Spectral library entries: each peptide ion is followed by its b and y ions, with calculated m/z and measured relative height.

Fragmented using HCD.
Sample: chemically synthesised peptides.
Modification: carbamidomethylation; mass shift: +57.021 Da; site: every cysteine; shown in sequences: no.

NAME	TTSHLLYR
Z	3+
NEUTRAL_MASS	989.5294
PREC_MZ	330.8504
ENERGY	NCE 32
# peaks
peak 175.1190 / 56 y1
peak 338.1823 / 40 y2
peak 351.2083 / 31 y5^2
peak 394.7243 / 8 y6^2
peak 451.2664 / 71 y3
peak 564.3504 / 100 y4
peak 701.4093 / 17 y5
peak 788.4413 / 3 y6

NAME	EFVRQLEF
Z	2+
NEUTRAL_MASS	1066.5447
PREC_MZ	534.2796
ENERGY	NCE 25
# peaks
peak 166.0863 / 100 y1
peak 277.1183 / 78 b2
peak 295.1288 / 13 y2
peak 330.6768 / 2 b5^2
peak 376.1867 / 1 b3
peak 387.2189 / 8 b6^2
peak 408.2129 / 2 y3
peak 451.7402 / 12 b7^2
peak 469.7584 / 1 y7^2
peak 532.2878 / 6 b4
peak 536.2715 / 1 y4
peak 660.3464 / 11 b5
peak 692.3726 / 22 y5
peak 773.4304 / 51 b6
peak 791.4410 / 33 y6
peak 902.4730 / 77 b7
peak 938.5094 / 2 y7

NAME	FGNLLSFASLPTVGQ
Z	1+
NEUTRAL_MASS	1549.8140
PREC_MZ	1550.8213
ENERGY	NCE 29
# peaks
peak 147.0764 / 2 y1
peak 204.0979 / 4 y2
peak 303.1663 / 9 y3
peak 319.1401 / 12 b3
peak 432.2242 / 17 b4
peak 501.2667 / 100 y5
peak 545.3082 / 17 b5
peak 632.3402 / 12 b6
peak 701.3828 / 4 y7
peak 772.4199 / 5 y8
peak 779.4086 / 10 b7
peak 850.4457 / 13 b8
peak 937.4778 / 13 b9
peak 1050.5619 / 9 b10
peak 1147.6146 / 1 b11
peak 1403.7529 / 1 y14
peak 1404.7522 / 13 b14